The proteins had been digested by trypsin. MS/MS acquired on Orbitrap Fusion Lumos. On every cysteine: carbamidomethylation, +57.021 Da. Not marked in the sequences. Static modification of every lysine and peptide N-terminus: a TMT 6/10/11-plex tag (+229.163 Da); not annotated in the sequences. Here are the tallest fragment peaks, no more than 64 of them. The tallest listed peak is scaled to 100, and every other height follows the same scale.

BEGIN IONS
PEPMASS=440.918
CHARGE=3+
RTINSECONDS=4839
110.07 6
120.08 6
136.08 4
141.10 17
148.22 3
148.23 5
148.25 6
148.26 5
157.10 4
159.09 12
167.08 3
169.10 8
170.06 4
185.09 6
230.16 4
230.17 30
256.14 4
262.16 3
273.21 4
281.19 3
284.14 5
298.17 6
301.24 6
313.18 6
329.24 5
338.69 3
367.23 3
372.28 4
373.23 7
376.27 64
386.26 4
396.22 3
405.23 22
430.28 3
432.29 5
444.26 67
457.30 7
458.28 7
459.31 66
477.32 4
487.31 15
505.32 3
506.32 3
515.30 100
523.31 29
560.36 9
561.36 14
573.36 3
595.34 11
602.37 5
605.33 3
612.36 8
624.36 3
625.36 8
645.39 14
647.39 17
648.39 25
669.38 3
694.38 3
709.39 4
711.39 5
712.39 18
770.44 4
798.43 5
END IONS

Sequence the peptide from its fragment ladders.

The precursor, m/z 440.918 with charge state 3+, has neutral mass 1319.732 Da.

The y series is read from the C-terminus and starts from water plus a proton (19.018):
y1 376.27: +357.25 = K(+229.16)
y2 523.31: +147.04 = M(+15.99)
y3 709.39: +186.08 = W
MH+ - last y ion: 611.35 = residues not identified by this step

The b ions, taken from the N-terminus, build up from a proton (1.007):
b1 329.24: +328.23 = V with the terminal +229.16
b2 444.26: +115.02 = D
b3 515.30: +71.04 = A
b4 612.36: +97.06 = P
b5 798.43: +186.07 = W
The last b ion falls 504.30 short of MH+ minus water, which corresponds to a gap that could be K(+229.16) + M(+15.99)

Result: VDAPWM[+15.9949]K, 1319.731 Da (calculated).

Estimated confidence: 0.99
Ion assignments:
141.10	int(AP-CO)
159.09	immonium W
169.10	int(AP)
230.16	y2-CH4SO 2+
230.17	cleaved tag
256.14	int(PW-CO)
262.16	y2 2+
284.14	int(PW)
301.24	a1
329.24	b1
376.27	y1
444.26	b2
459.31	y2-CH4SO
487.31	a3
515.30	b3
523.31	y2
612.36	b4
645.39	y3-CH4SO
709.39	y3
770.44	a5
798.43	b5